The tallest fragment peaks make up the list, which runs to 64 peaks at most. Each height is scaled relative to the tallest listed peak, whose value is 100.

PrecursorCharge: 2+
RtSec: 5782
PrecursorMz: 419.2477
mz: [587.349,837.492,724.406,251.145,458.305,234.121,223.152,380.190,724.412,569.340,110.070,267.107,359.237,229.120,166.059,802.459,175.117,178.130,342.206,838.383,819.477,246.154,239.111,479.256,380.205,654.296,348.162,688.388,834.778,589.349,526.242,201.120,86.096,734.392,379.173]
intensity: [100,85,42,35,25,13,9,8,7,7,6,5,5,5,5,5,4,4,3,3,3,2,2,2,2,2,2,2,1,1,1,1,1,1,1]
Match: LHEVLAR
Confidence in the match: 99%
Calculated mass: 836.4868 Da
Precursor error: -7.1 ppm
Bonds covered: 6 of 6
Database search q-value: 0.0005
Protein's organism: Helicobacter pylori
Measured neutral mass: 836.481 Da
Order not shown by the fragments: none
Matched peaks: 587.349 (y5), 837.492 (precursor), 724.406 (y6), 251.145 (b2), 458.305 (y4), 223.152 (a2), 380.190 (b3), 569.340 (y5-H2O), 110.070 (immonium H), 267.107 (internal HE), 359.237 (y3), 175.117 (y1), 246.154 (y2), 239.111 (internal HE-CO), 479.256 (b4), 86.096 (immonium L/I)

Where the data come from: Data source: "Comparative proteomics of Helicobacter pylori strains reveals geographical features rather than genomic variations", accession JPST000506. Sample details: organism: Helicobacter pylori. Proteins were subjected to digestion with trypsin.